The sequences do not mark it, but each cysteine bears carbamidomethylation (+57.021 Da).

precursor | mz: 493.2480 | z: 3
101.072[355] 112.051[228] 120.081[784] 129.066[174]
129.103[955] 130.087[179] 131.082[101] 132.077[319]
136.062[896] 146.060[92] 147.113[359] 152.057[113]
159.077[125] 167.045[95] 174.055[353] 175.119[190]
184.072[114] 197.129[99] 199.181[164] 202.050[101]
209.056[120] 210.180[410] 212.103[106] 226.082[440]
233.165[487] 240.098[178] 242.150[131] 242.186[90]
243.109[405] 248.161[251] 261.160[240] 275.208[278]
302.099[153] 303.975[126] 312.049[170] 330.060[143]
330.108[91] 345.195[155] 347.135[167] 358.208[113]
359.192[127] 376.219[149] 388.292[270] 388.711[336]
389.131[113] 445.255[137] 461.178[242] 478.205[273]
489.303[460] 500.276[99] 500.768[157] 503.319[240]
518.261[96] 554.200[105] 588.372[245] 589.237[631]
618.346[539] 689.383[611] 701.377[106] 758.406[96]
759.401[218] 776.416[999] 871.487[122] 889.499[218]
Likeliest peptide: NQW[+31.9898]QLSADDLKK
Confidence: 90%
Also possible: none in contention
PTMs: dioxidation on W3; Theoretical neutral mass: 1476.7209 Da; Bonds covered: 10 of 11; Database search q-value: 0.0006; From protein: 2',3'-cyclic-nucleotide 3'-phosphodiesterase (Cnp, P16330); Position in protein: 164-175; Taxon: Mus musculus; Precursor neutral mass: 1476.722 Da; Residues whose order the peaks leave open: N1-Q2
Ion assignments: 101.072: Q immonium, 129.103: y1-H2O, 130.087: y1-NH3, 131.082: internal SA-CO, 147.113: y1, 159.077: internal SA, 226.082: b2-NH3, 242.150: internal QL, 242.186: internal LK, 243.109: b2, 275.208: y2, 302.099: internal ADD, 345.195: y6^2, 347.135: internal QW[+31.9898], 388.292: y3, 388.711: y7^2, 389.131: internal SADD, 445.255: y8^2, 461.178: b3, 500.276: y9-H2O^2, 500.768: y9-NH3^2, 503.319: y4, 589.237: b4, 618.346: y5, 689.383: y6, 758.406: y7-H2O, 776.416: y7, 871.487: y8-H2O, 889.499: y8

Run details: Material from Mus musculus was analysed. Recorded for this sample: material: brain hemisphere dissociated cells; genotype: wild type (R6/2 littermate); treatment: UV cross-linked (254 nm); extract: oligo(dT) pull-down of RNA-bound peptides; method: Q Exactive HF, C18 nanoLC, DDA. Enzyme: trypsin. The data were collected using HCD fragmentation.